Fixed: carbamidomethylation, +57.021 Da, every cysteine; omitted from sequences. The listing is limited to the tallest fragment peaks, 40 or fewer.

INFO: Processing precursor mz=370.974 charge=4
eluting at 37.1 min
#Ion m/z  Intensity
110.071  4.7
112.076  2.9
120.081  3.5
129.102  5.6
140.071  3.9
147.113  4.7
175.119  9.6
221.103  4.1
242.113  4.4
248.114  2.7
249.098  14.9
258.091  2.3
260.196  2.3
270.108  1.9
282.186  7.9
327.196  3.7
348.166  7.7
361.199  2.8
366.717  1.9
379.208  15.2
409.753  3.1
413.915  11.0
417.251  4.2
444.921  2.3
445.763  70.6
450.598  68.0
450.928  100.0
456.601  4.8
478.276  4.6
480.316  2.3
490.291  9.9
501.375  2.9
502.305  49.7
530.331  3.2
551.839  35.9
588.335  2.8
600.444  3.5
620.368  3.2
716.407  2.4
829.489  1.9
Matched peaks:
mz,ion
175.12,y1 +R
530.33,y4 +LIE
445.76,y7²⁺ +GFR
502.31,y8²⁺ +L
551.84,y9²⁺ +V
620.37,y10²⁺ +H
413.92,y10³⁺
456.60,y11³⁺ +Q
379.21,b3 +LQH
478.28,b4 +V
361.20,b3-H2O
366.72,precursor-NH3⁴⁺
417.25,VLGF internal
110.07,immonium H
120.08,immonium F
Candidate: LQHVLGFRLIER 99%
Modifications: none
Chemical formula: C68H113N21O16
Calculated monoisotopic mass: 1479.8674 Da
Bonds covered: 7 of 11
Precursor neutral mass: 1479.867 Da
Residues the ladder does not order: G6-R8, L9-E11

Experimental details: These are HCD spectra. The peptides are synthetic standards.